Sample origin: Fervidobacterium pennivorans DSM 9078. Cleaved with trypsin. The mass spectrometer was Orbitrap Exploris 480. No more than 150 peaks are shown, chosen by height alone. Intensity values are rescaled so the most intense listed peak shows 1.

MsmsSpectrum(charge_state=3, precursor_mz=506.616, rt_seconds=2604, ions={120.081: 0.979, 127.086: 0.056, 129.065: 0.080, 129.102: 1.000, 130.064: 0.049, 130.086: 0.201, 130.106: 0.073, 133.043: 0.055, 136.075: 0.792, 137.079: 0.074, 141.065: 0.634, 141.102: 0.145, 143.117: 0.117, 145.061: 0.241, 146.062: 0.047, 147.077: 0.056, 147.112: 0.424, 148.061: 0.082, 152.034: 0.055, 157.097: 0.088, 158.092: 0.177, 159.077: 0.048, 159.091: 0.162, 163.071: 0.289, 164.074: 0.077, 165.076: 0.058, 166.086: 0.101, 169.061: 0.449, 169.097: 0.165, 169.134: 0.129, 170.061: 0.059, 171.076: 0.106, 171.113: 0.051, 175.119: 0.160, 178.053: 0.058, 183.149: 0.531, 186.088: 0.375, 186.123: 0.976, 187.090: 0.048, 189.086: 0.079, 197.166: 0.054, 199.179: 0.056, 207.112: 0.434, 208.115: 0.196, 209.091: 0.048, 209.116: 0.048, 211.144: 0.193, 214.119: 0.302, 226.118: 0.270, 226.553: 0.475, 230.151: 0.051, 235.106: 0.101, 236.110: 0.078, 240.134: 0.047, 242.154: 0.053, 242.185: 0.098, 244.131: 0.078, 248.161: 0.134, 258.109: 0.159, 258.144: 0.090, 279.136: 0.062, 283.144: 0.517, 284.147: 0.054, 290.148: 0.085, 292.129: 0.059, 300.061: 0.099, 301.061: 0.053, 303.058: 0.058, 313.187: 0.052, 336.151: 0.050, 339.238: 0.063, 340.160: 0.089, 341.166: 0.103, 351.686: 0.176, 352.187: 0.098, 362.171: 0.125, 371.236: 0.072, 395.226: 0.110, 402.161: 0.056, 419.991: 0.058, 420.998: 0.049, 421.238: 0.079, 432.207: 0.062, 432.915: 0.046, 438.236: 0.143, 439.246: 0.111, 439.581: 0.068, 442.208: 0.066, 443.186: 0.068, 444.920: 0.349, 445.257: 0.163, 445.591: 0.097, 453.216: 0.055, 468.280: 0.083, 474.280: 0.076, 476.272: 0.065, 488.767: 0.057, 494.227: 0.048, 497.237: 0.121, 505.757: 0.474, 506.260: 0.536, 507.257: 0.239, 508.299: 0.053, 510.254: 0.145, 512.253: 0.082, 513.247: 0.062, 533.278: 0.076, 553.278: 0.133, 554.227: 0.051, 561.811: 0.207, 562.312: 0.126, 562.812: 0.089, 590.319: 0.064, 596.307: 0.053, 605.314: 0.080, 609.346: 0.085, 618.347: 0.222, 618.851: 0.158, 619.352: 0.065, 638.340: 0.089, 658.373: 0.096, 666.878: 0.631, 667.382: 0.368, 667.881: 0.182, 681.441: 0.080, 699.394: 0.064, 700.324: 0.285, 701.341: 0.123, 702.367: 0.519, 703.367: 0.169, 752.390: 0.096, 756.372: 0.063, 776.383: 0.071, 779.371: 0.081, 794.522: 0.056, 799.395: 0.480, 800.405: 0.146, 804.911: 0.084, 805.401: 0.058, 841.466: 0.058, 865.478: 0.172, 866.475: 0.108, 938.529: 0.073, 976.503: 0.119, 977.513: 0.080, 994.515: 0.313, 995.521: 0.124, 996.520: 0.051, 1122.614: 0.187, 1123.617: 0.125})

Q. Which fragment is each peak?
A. 147.112 y1 +K, 248.161 y2 +T, 395.226 y3 +F, 510.254 y4 +D, 638.340 y5 +K, 752.390 y6 +N, 865.478 y7 +L, 994.515 y8 +E, 1122.614 y9 +K, 561.811 y9(2+), 618.347 y10(2+) +L, 666.878 y11(2+) +P, 444.920 y11(3+), 186.088 b2 +AN, 283.144 b3 +P, 129.102 y1-H2O, 130.086 y1-NH3, 230.151 y2-H2O, 976.503 y8-H2O, 488.767 y8-H2O(2+), 609.346 y10-H2O(2+), 658.373 y11-NH3(2+), 169.061 b2-NH3, 158.092 a2, 339.238 int(PLK), 468.280 int(PLKE), 120.081 imm F, 130.106 y1-H2O iso1, 187.090 b2 iso1, 284.147 b3 iso1, 445.257 y11(3+) iso1, 445.591 y11(3+) iso2, 562.312 y9(2+) iso1, 562.812 y9(2+) iso2, 618.851 y10(2+) iso1, 619.352 y10(2+) iso2, 667.382 y11(2+) iso1, 667.881 y11(2+) iso2, 866.475 y7 iso1, 977.513 y8-H2O iso1, 995.521 y8 iso1, 996.520 y8 iso2, 1123.617 y9 iso1

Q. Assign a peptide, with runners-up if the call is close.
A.
1. ANPLKELNKDFTK (0.99)
Likely interfering peptide: NVVFDYQK [z=2] - 214.119 b2, 313.187 b3, 438.236 y3, 700.324 y5, 799.395 y6